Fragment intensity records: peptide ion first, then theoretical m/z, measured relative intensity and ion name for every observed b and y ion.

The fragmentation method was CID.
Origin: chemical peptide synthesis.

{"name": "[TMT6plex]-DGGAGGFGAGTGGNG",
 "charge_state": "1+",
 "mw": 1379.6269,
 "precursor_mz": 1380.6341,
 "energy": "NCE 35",
 "mass_to_charge": [402.219, 459.240, 462.194, 530.277, 533.231, 587.299, 590.253, 644.320, 737.321, 791.389, 794.343, 848.410, 851.364, 919.447, 922.401, 976.469, 979.423, 1036.444, 1077.516, 1134.538, 1191.559, 1305.602],
 "intensity": [5, 12, 3, 27, 1, 29, 5, 47, 6, 82, 2, 85, 8, 100, 3, 56, 2, 25, 56, 46, 37, 94],
 "annotation": ["b2", "b3", "y6", "b4", "y7", "b5", "y8", "b6", "y9", "b7", "y10", "b8", "y11", "b9", "y12", "b10", "y13", "y14", "b11", "b12", "b13", "b14"]}

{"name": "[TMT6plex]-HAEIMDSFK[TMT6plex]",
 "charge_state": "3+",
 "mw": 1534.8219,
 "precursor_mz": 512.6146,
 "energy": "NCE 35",
 "mass_to_charge": [262.176, 284.158, 305.692, 340.700, 363.205, 367.229, 376.276, 406.220, 428.725, 438.266, 463.734, 485.267, 507.250, 523.344, 567.309, 580.784, 610.376, 680.393, 725.403, 811.433, 856.444, 926.460, 1013.492],
 "intensity": [3, 7, 4, 83, 5, 2, 100, 43, 15, 2, 67, 7, 3, 58, 34, 18, 37, 52, 40, 18, 7, 4, 2],
 "annotation": ["y2^2", "b3^2", "y3^2", "b4^2", "y4^2", "b1", "y1", "b5^2", "y5^2", "b2", "b6^2", "y6^2", "b7^2", "y2", "b3", "b8^2", "y3", "b4", "y4", "b5", "y5", "b6", "b7"]}

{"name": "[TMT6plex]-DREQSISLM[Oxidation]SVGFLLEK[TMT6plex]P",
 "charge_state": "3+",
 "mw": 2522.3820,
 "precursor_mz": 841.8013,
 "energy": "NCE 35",
 "mass_to_charge": [345.197, 473.328, 579.819, 602.371, 653.337, 683.386, 696.853, 715.455, 746.387, 774.898, 828.539, 848.432, 904.974, 958.516, 961.516, 975.608, 1026.038, 1032.629, 1090.103, 1158.632, 1218.729],
 "intensity": [6, 33, 11, 44, 17, 6, 28, 61, 61, 61, 33, 39, 100, 6, 72, 17, 83, 72, 6, 6, 11],
 "annotation": ["b1", "y2", "b8^2", "y3", "b9^2", "y10^2", "b10^2", "y4", "b11^2", "b12^2", "y5", "b13^2", "b14^2", "b6", "b15^2", "y6", "b16^2", "y7", "y17^2", "b8", "y9"]}

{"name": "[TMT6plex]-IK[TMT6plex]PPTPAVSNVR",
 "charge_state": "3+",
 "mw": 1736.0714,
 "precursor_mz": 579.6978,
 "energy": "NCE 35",
 "mass_to_charge": [175.119, 274.187, 343.254, 350.760, 371.714, 388.230, 399.286, 422.238, 447.812, 470.764, 475.262, 498.336, 519.291, 546.863, 582.381, 631.915, 645.368, 675.431, 697.919, 700.512, 732.453, 742.421, 781.987, 843.468, 940.521, 995.665, 1037.574],
 "intensity": [4, 1, 15, 48, 8, 3, 9, 2, 2, 1, 8, 100, 21, 4, 5, 27, 7, 14, 51, 20, 27, 80, 23, 4, 10, 8, 51],
 "annotation": ["y1", "y2", "b1", "b2^2", "y7^2", "y3", "b3^2", "y8^2", "b4^2", "y9^2", "y4", "b5^2", "y10^2", "b6^2", "b7^2", "b8^2", "y6", "b9^2", "y11^2", "b2", "b10^2", "y7", "b11^2", "y8", "y9", "b5", "y10"]}

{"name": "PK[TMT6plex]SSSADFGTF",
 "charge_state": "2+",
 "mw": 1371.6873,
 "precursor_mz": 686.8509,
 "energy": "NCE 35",
 "mass_to_charge": [267.134, 324.155, 358.711, 394.229, 451.743, 455.318, 471.224, 525.277, 542.350, 553.788, 586.251, 604.311, 629.382, 638.325, 657.288, 716.414, 744.320, 787.451, 831.352, 902.478, 918.384, 1049.547, 1106.568],
 "intensity": [6, 3, 2, 3, 23, 13, 9, 26, 13, 20, 37, 100, 9, 6, 9, 7, 2, 21, 3, 48, 4, 15, 8],
 "annotation": ["y2", "y3", "b5^2", "b6^2", "b7^2", "b2", "y4", "b8^2", "b3", "b9^2", "y5", "b10^2", "b4", "y10^2", "y6", "b5", "y7", "b6", "y8", "b7", "y9", "b8", "b9"]}

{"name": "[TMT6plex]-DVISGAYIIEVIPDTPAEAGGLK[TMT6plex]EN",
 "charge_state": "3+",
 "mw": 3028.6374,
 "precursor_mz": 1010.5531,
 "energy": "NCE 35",
 "mass_to_charge": [345.197, 523.788, 557.350, 607.833, 619.361, 658.356, 701.403, 732.445, 764.396, 772.440, 789.467, 820.938, 846.488, 870.472, 917.525, 934.994, 935.504, 1046.568, 1048.078, 1048.588, 1161.672, 1214.658, 1237.155, 1290.714, 1315.706, 1384.778, 1389.783, 1430.732, 1502.867, 1527.785, 1640.869, 1714.946],
 "intensity": [2, 2, 6, 9, 7, 4, 2, 5, 100, 16, 6, 15, 13, 7, 12, 5, 29, 4, 2, 24, 5, 28, 1, 7, 4, 4, 10, 4, 52, 81, 4, 1],
 "annotation": ["b1", "y8^2", "b3", "y10^2", "y3", "y11^2", "b5", "y4", "y13^2", "b6", "y5", "y14^2", "y6", "y15^2", "y7", "y16^2", "b7", "y8", "y18^2", "b8", "b9", "y10", "y22^2", "b10", "y11", "b23^2", "b11", "y12", "b12", "y13", "y14", "b14"]}

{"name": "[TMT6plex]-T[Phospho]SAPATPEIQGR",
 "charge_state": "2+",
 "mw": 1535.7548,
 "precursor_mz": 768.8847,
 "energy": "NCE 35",
 "mass_to_charge": [360.199, 411.184, 473.283, 484.762, 498.216, 569.253, 699.378, 737.343, 800.426, 838.391, 871.463, 968.516, 1039.553, 1064.486, 1126.585, 1177.570, 1305.629],
 "intensity": [2, 10, 14, 2, 5, 33, 32, 7, 9, 2, 2, 100, 17, 6, 46, 3, 2],
 "annotation": ["y3", "b1", "y4", "y9^2", "b2", "b3", "y6", "b5", "y7", "b6", "y8", "y9", "y10", "b8", "y11", "b9", "b10"]}

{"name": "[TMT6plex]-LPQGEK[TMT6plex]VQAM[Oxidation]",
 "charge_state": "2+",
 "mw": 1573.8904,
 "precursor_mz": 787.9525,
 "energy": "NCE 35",
 "mass_to_charge": [343.254, 440.307, 464.217, 504.273, 556.347, 568.366, 605.882, 616.829, 625.387, 669.911, 705.429, 754.430, 821.475, 950.518, 1007.539, 1111.688, 1135.598, 1210.756, 1232.651, 1338.815],
 "intensity": [63, 2, 1, 1, 12, 7, 24, 60, 2, 78, 100, 22, 11, 3, 9, 3, 1, 8, 99, 2],
 "annotation": ["b1", "b2", "y4", "y7^2", "b6^2", "b3", "b7^2", "y9^2", "b4", "b8^2", "b9^2", "b5", "y5", "y6", "y7", "b6", "y8", "b7", "y9", "b8"]}

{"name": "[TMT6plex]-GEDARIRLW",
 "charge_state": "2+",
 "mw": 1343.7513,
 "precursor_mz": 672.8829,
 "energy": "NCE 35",
 "mass_to_charge": [205.097, 287.192, 318.181, 372.237, 379.703, 407.756, 416.234, 436.245, 465.269, 474.282, 514.296, 529.791, 531.261, 570.838, 587.366, 602.298, 743.468, 758.399, 814.505, 871.484, 929.532],
 "intensity": [1, 2, 2, 7, 2, 9, 12, 1, 5, 4, 31, 8, 100, 55, 8, 6, 3, 6, 73, 2, 11],
 "annotation": ["y1", "b1", "y2", "y5^2", "b5^2", "y6^2", "b2", "b6^2", "y7^2", "y3", "b7^2", "y8^2", "b3", "b8^2", "y4", "b4", "y5", "b5", "y6", "b6", "y7"]}

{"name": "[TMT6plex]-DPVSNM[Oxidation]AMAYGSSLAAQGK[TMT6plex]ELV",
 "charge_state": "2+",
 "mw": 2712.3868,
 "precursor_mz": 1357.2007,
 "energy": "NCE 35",
 "mass_to_charge": [541.318, 717.471, 742.393, 774.492, 889.429, 902.551, 960.466, 973.588, 1044.625, 1091.506, 1157.709, 1162.543, 1177.598, 1185.106, 1242.119, 1244.741, 1298.661, 1325.607, 1331.773, 1388.795, 1551.858, 1622.895, 1669.776, 1740.813, 1753.936, 1824.973],
 "intensity": [2, 1, 2, 5, 2, 3, 3, 5, 5, 3, 3, 4, 3, 2, 4, 4, 11, 100, 3, 10, 6, 6, 1, 1, 2, 2],
 "annotation": ["b3", "y4", "b5", "y5", "b6", "y6", "b7", "y7", "y8", "b8", "y9", "b9", "b19^2", "y21^2", "b20^2", "y10", "b21^2", "b10", "y11", "y12", "y13", "y14", "b14", "b15", "y15", "y16"]}

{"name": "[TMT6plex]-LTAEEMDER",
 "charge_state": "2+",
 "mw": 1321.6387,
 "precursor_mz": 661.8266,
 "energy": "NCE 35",
 "mass_to_charge": [304.162, 343.254, 444.302, 515.339, 550.229, 644.382, 679.272, 773.424, 808.314, 879.351, 904.465, 980.399, 1019.492, 1148.534],
 "intensity": [55, 4, 3, 3, 6, 12, 5, 13, 1, 3, 6, 10, 100, 9],
 "annotation": ["y2", "b1", "b2", "b3", "y4", "b4", "y5", "b5", "y6", "y7", "b6", "y8", "b7", "b8"]}

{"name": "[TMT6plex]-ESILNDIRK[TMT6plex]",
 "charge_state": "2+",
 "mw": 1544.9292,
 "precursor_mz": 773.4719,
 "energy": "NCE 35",
 "mass_to_charge": [359.213, 376.276, 446.245, 532.377, 559.329, 585.838, 594.369, 645.461, 672.413, 760.488, 786.456, 874.531, 901.483, 987.615, 1014.567, 1100.699, 1170.668, 1187.731],
 "intensity": [6, 16, 6, 3, 8, 4, 21, 100, 9, 3, 4, 3, 93, 6, 3, 2, 7, 6],
 "annotation": ["b1", "y1", "b2", "y2", "b3", "b8^2", "y8^2", "y3", "b4", "y4", "b5", "y5", "b6", "y6", "b7", "y7", "b8", "y8"]}

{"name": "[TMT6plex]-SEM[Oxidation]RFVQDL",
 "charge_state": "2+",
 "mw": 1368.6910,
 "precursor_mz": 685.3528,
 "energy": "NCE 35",
 "mass_to_charge": [247.129, 317.202, 375.187, 446.245, 448.729, 498.263, 562.292, 593.280, 619.805, 621.324, 749.381, 777.425, 896.450, 924.461, 995.518],
 "intensity": [1, 2, 4, 20, 2, 3, 17, 1, 100, 4, 1, 1, 1, 10, 1],
 "annotation": ["y2", "b1", "y3", "b2", "b5^2", "b6^2", "b7^2", "b3", "b8^2", "y5", "b4", "y6", "b5", "y7", "b6"]}

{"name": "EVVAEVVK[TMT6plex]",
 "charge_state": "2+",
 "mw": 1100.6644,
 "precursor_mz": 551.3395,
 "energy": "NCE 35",
 "mass_to_charge": [229.118, 328.187, 376.276, 387.750, 399.224, 437.284, 475.344, 486.818, 528.266, 574.413, 627.335, 703.455, 726.403, 774.492, 873.561],
 "intensity": [4, 5, 77, 2, 6, 15, 100, 2, 26, 32, 57, 13, 41, 15, 4],
 "annotation": ["b2", "b3", "y1", "y5^2", "b4", "y6^2", "y2", "y7^2", "b5", "y3", "b6", "y4", "b7", "y5", "y6"]}